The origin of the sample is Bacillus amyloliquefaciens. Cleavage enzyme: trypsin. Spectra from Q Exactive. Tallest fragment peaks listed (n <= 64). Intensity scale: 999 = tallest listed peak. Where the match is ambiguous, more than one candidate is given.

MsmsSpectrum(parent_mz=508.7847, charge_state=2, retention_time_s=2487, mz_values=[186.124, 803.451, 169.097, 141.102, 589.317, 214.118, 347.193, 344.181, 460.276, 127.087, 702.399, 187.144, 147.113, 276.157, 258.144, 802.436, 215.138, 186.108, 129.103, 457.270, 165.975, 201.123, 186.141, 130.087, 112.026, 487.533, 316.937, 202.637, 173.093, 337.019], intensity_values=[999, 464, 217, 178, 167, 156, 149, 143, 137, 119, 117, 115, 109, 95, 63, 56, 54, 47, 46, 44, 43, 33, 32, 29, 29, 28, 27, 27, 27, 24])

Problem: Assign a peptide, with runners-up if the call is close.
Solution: NVTIELAEK
Match confidence: 99%

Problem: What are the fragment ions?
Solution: 147.113 [y1], 276.157 [y2], 347.193 [y3], 460.276 [y4], 589.317 [y5], 702.399 [y6], 803.451 [y7], 214.118 [b2], 129.103 [y1-H2O], 130.087 [y1-NH3], 258.144 [y2-H2O], 186.124 [a2], 187.144 [int. TI-CO], 201.123 [int. VT], 215.138 [int. TI], 344.181 [int. TIE]

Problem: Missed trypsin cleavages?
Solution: It has none.

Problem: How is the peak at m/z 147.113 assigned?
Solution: The ion y1 gives the peak at m/z 147.113; it corresponds to the last residue (K), charge 1+.

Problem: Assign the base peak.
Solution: m/z 186.124 represents a2, namely the first 2 residues (NV), charge 1+, minus CO.

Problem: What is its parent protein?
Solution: DinB family protein (PV946_10230, A0AAP3YEB3), residues 16 to 24.